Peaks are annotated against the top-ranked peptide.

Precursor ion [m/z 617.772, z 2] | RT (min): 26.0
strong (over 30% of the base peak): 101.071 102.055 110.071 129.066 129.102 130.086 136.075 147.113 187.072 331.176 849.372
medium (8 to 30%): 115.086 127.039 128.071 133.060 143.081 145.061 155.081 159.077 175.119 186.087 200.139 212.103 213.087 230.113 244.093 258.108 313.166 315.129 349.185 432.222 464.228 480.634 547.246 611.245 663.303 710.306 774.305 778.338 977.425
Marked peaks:
147.113	y1 +K
349.185	y2 +W[+15.9949]
663.303	y5 +NAE
778.338	y6 +D
849.372	y7 +A
977.425	y9 +GA
129.066	b2 +AG
258.108	b3 +E
315.129	b4 +G
129.102	y1-H2O
130.086	y1-NH3
331.176	y2-H2O
101.071	a2
230.113	a3
244.093	internal GEG
102.055	E immonium
ID: AGEGAADNAEW[+15.9949]K (confidence 90%)
Chemical formula: C51H75N15O21
Share of listed intensity explained: 56%
Order taken from the database: A1-G2, N8-E10

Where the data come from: The sample was taken from Drosophila melanogaster. Cleavage enzyme: trypsin. How were the spectra acquired? On Q Exactive, using HCD.